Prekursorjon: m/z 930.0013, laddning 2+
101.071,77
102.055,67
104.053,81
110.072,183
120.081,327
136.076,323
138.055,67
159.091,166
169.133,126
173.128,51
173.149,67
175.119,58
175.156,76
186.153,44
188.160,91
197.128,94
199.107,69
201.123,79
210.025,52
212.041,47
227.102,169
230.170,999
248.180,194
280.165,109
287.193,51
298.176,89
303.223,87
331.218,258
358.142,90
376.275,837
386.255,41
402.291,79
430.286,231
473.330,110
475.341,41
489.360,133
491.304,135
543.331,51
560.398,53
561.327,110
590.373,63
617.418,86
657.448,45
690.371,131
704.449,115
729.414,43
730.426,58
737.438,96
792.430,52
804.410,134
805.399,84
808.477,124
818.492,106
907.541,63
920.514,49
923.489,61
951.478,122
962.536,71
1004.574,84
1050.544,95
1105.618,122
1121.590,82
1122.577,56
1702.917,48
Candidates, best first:
* MPEPVTVTWNSGALK(+229.16) [0.99]
Modifications: a TMT 6/10/11-plex tag on K15 | Elemental formula: C81[13C]4H136N19[15N]O24S | Calculated mass: 1857.9862 Da | Mass error: +1.0 ppm | Explained intensity: 39% | Order not fixed by the main ion series: M1-E3, P4-V7
Peak annotations: 376.275 -> y1, 489.360 -> y2, 560.398 -> y3, 617.418 -> y4, 704.449 -> y5, 818.492 -> y6, 1004.574 -> y7, 1105.618 -> y8, 358.142 -> b3, 280.165 -> internal PVT-18, 298.176 -> internal PVT, 102.055 -> Imm-E, 104.053 -> Imm-M, 159.091 -> Imm-W, 230.170 -> intact tag

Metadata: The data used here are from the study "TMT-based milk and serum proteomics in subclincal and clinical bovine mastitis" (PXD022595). Sample organism: Bos taurus. Sample conditions: material: serum. The protease used was trypsin. Measured on Q Exactive.